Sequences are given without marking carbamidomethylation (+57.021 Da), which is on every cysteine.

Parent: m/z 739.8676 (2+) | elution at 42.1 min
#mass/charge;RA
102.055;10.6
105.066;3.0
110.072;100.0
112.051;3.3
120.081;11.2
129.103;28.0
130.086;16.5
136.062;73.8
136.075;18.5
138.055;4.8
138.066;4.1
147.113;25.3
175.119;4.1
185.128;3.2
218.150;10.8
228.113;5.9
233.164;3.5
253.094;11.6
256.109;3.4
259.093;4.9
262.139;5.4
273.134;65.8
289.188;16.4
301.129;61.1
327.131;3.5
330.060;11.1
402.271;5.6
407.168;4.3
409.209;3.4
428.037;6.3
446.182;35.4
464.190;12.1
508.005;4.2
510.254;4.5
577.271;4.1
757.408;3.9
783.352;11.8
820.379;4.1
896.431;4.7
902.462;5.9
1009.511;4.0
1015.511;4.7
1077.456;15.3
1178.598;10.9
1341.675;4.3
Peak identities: {"imm(E)": 102.055, "imm(H)": 110.072, "y1-H2O": 129.103, "y1-NH3": 130.086, "imm(Y)": 136.075, "y1": 147.113, "int. IA": 185.128, "y2": 218.150, "int. EE": 259.093, "a2": 273.134, "y3": 289.188, "b2": 301.129, "y4": 402.271, "b3-H2O": 446.182, "b3": 464.190, "b4": 577.271, "y9": 902.462, "b9": 1077.456, "y11": 1178.598, "y12": 1341.675}
Rank 1: HYYLGNAEEIAAK
Posterior probability: 0.99
Formula: C67H99N17O21
Calculated monoisotopic mass: 1477.7201 Da
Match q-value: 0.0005
Species: Klebsiella pneumoniae
Probably mixed in: AM(ox)HDLIASDTFDK, charge 2, m/z 740.34; its peaks: y2 262.139, y3 409.209, y4 510.254, y7 783.352, y8 896.431

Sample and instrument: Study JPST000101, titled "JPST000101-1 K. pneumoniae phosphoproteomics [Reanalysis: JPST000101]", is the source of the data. The sample was prepared from Klebsiella pneumoniae. Conditions of this sample: extract: phosphopeptide enrichment. Cleavage enzyme: trypsin. The instrument used was TripleTOF 5600.